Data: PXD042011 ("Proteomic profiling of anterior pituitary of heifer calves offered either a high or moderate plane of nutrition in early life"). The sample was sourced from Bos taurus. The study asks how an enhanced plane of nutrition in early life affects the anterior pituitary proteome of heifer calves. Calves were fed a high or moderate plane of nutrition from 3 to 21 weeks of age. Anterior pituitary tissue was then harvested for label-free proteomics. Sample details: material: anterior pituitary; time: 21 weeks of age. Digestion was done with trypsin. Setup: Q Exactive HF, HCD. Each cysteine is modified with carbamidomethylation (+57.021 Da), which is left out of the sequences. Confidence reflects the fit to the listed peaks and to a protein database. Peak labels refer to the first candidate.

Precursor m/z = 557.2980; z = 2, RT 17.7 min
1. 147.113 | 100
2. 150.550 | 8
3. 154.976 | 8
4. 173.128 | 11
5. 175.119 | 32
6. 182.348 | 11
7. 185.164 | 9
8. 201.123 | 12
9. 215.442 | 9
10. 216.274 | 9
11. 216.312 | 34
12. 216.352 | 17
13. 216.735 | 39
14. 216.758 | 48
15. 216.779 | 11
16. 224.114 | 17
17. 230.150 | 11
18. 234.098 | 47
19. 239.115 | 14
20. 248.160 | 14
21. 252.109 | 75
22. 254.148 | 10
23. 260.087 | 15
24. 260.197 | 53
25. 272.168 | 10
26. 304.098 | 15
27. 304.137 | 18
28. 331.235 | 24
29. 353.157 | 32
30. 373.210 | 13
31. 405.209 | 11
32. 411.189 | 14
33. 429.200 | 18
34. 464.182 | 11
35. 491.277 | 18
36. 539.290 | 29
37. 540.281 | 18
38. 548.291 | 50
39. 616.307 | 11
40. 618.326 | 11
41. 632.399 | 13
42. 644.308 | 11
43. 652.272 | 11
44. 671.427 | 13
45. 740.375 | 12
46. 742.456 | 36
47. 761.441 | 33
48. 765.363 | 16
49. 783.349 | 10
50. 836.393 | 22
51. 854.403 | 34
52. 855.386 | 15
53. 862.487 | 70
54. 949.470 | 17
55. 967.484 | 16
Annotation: 147.113 = y1, 173.128 = int. SL-CO, 201.123 = int. SL, 224.114 = a3, 234.098 = b3-H2O, 239.115 = int. HT, 252.109 = b3, 260.197 = y2, 331.235 = y3, 353.157 = b4, 373.210 = int. TSLA, 491.277 = y9-H2O(2+), 548.291 = p-H2O(2+), 632.399 = y6, 652.272 = b7-H2O, 761.441 = y7, 836.393 = b9-H2O, 854.403 = b9, 862.487 = y8, 949.470 = b10-H2O, 967.484 = b10
Assignment: GGHTETSLALK 0.99
PTMs: none
Formula: C47H80N14O17
Theoretical neutral mass: 1112.5826 Da
Precursor error: -1.0 ppm
Intensity explained: 55%
Protein: von Willebrand factor A domain-containing protein 2 (VWA2, A0AAA9SUQ2)
Position in protein: 125-135
Measured neutral mass: 1112.581 Da
Order taken from the database: G1-H3, T6-L8